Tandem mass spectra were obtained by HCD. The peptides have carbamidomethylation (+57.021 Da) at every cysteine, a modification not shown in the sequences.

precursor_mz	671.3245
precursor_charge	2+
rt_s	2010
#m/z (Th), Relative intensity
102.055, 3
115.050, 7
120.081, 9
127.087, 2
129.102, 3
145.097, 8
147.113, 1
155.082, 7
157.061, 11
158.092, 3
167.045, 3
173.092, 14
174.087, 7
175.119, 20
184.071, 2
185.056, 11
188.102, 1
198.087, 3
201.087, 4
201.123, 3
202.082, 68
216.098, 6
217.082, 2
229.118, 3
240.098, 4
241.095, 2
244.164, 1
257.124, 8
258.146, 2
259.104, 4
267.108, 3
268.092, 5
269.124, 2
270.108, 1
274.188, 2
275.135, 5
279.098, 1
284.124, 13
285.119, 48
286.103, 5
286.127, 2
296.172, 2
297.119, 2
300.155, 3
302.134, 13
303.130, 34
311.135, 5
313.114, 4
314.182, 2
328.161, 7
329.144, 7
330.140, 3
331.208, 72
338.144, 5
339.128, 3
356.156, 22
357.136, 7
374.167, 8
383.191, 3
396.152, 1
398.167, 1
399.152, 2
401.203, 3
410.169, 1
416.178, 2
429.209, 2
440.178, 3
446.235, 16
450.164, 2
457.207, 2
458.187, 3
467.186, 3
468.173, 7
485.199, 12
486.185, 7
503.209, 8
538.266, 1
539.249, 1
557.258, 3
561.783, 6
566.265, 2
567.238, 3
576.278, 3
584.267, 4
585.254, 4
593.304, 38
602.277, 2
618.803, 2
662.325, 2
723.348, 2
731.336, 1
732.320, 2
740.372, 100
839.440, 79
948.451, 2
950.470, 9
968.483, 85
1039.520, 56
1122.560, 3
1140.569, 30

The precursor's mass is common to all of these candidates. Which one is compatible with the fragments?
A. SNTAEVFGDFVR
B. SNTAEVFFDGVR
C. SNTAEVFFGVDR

B, peptide SNTAEVFFDGVR. Match counts for b and y ions: 13 for A, 15 for B and 13 for C.

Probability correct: 99%
Peak assignments: 740.37 is y6 | 968.48 is y8 | 839.44 is y7 | 331.21 is y3 | 202.08 is b2 | 1039.52 is y9 | 285.12 is b3-H2O | 593.30 is y5 | 303.13 is b3 | 1140.57 is y10 | 356.16 is b4-H2O | 175.12 is y1 | 446.24 is y4 | 173.09 is int TA | 284.12 is int TAE-H2O | 302.13 is int TAE | 485.20 is b5-H2O | 185.06 is b2-NH3 | 950.47 is y8-H2O | 120.08 is imm. F | 503.21 is b5 | 374.17 is b4 | 145.10 is int TA-CO | 486.19 is b5-NH3 | 174.09 is a2 | 155.08 is int TA-H2O | 216.10 is int NT | 561.78 is y10-H2O²⁺ | 275.14 is a3 | 286.10 is b3-NH3 | 585.25 is b6-NH3 | 201.09 is int AE | 584.27 is b6-H2O | 198.09 is int NT-H2O | 102.06 is imm. E | 201.12 is int EV-CO | 300.16 is int AEV | 158.09 is y1-NH3 | 1122.56 is y10-H2O | 576.28 is y5-NH3 | 401.20 is int TAEV | 229.12 is int EV | 429.21 is y4-NH3 | 314.18 is y3-NH3 | 602.28 is b6 | 723.35 is y6-NH3 | 274.19 is y2 | 416.18 is int NTAE | 184.07 is b2-H2O | 662.33 is precursor-H2O²⁺ | 618.80 is y11-H2O²⁺ | 732.32 is b7-NH3 | 731.34 is b7-H2O | 188.10 is int NT-CO | 410.17 is int FFD